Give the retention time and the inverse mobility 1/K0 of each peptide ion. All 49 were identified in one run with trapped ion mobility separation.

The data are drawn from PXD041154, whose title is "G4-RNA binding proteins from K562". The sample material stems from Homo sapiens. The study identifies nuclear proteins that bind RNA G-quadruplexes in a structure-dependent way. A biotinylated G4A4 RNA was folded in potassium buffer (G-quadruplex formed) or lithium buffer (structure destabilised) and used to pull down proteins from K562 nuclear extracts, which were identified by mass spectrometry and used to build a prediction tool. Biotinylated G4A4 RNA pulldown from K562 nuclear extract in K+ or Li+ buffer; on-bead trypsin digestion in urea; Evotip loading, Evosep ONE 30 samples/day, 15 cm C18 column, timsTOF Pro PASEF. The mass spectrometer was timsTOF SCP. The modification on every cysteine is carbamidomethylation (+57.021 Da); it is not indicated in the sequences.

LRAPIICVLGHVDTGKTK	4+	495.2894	23.5	0.780
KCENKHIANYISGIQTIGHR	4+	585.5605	19.1	0.865
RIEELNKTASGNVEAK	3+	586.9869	11.5	0.883
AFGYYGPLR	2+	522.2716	26.6	0.843
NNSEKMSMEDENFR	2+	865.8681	16.5	1.036
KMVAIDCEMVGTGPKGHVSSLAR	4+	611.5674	19.0	0.939
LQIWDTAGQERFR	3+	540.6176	26.1	0.814
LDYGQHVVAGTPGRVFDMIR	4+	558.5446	29.7	0.877
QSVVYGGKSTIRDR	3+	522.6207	11.0	0.813
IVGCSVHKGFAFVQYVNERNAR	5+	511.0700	23.3	0.864
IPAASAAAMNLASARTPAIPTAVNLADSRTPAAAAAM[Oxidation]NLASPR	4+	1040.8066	32.9	1.256
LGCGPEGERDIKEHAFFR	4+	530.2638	19.2	0.824
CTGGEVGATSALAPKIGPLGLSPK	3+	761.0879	28.4	1.046
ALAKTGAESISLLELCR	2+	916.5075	29.4	1.126
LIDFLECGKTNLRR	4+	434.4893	25.1	0.750
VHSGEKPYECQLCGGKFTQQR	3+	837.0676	15.0	1.020
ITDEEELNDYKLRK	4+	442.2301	17.4	0.723
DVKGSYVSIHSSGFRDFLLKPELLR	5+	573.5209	31.9	0.879
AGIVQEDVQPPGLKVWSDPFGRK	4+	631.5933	31.2	0.868
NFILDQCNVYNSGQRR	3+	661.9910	23.7	0.899
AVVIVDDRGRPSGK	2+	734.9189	11.9	1.004
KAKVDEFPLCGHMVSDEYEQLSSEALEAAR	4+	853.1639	34.3	0.960
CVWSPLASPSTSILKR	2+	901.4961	29.7	1.113
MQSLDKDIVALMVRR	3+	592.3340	33.2	0.866
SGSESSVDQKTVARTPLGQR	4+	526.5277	13.5	0.842
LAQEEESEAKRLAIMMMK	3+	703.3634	31.0	0.922
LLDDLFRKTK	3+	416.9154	24.2	0.710
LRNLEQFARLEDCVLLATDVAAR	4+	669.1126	40.7	0.912
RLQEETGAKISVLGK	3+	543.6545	16.5	0.838
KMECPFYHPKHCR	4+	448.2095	10.0	0.737
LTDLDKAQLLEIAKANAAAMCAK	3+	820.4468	31.6	1.081
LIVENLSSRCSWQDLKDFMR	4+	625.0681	35.1	0.830
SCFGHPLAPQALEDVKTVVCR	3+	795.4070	29.4	1.030
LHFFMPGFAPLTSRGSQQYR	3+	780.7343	32.5	1.057
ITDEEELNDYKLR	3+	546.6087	21.2	0.836
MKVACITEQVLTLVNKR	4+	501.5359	35.5	0.800
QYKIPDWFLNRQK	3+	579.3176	28.8	0.855
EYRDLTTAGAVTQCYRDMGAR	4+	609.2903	22.9	0.855
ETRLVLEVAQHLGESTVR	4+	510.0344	30.1	0.775
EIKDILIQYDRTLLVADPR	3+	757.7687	36.4	0.974
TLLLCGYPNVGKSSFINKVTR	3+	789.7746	28.5	1.034
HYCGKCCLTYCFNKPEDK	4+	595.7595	15.8	0.890
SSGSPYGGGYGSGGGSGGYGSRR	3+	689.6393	13.6	0.919
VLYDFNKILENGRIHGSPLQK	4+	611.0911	29.6	0.833
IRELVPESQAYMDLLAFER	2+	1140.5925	39.7	1.243
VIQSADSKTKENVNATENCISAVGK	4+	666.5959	17.5	0.923
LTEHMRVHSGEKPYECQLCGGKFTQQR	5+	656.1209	15.2	0.923
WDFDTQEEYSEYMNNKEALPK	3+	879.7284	31.2	1.083
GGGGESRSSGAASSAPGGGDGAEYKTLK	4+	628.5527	12.2	0.922